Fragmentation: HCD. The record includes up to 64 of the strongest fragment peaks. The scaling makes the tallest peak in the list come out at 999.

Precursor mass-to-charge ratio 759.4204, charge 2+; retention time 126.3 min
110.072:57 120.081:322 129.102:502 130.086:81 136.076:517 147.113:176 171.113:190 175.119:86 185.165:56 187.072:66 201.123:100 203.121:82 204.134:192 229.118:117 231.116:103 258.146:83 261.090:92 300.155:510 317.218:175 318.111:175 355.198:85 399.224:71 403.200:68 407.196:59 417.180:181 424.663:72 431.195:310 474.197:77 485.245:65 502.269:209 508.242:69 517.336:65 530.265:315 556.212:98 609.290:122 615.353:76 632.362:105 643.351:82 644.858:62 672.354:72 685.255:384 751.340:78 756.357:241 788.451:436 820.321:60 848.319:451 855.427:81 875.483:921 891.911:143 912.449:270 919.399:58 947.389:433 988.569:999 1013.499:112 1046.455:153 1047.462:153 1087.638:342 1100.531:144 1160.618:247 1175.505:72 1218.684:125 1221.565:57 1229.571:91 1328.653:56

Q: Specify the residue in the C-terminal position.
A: K, that is, lysine.

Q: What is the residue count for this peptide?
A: 15 residues in total.

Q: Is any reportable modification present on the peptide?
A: Affirmative: deamidation on Q3.

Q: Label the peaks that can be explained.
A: y1 +K (147.11), y2 +G (204.13), y3 +L (317.22), y5 +TV (517.34), y6 +D (632.36), y8 +GV (788.45), y9 +S (875.48), y10 +L (988.57), y11 +V (1087.64), y12 +M (1218.68), b2 +LG (171.11), b3 +Q(+0.98) (300.16), b4 +M (431.20), b5 +V (530.27), b6 +L (643.35), y1-H2O (129.10), y1-NH3 (130.09), a4 (403.20), a5 (502.27), a6 (615.35), int(GQ(+0.98)) (187.07), int(LS) (201.12), int(MV-CO) (203.12), int(MV) (231.12), int(LSG) (258.15), int(Q(+0.98)M) (261.09), int(GQ(+0.98)M) (318.11), int(GQ(+0.98)MV) (417.18)

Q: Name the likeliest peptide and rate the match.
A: LGQ(+0.98)MVLSGVDTVLGK, probability 99%

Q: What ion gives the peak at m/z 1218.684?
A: The peak at m/z 1218.684 comes from y12, that is, the last 12 residues (MVLSGVDTVLGK), charge 1+.

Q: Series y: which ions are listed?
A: y1, y2, y3, y5, y6, y8, y9, y10, y11 and y12.

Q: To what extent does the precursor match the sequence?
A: Calculation gives m/z 759.4158, hence an error of +6.0 ppm.

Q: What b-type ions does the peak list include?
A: b2, b3, b4, b5 and b6.